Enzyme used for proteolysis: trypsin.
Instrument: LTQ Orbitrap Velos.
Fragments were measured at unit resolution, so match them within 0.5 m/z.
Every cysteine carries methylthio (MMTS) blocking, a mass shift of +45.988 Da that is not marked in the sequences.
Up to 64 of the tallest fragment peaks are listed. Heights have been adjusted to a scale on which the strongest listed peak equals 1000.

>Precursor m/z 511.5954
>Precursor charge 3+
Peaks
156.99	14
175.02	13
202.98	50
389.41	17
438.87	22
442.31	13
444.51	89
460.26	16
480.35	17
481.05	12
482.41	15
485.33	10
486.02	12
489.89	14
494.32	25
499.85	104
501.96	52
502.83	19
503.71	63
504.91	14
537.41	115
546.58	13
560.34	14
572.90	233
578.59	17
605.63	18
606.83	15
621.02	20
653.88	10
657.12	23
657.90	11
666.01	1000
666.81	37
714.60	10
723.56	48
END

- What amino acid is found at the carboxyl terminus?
  Lysine, K.

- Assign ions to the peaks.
  666.01 -> y11^2, 572.90 -> y10^2, 537.41 -> y9^2, 444.51 -> y11^3, 202.98 -> b2, 723.56 -> y12^2, 657.12 -> y11-18^2

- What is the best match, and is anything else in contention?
  SDWANNTLENLKK
Confidence: almost certain, 99%

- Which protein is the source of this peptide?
  3-hydroxyisobutyryl-CoA hydrolase, mitochondrial (BEMITA_LOCUS4375, A0A9P0F1M6), residues 317 to 329.

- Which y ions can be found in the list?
  y9, y10, y11 and y12.

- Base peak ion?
  m/z 666.01: y11^2, the last 11 residues (WANNTLENLKK), charge 2+.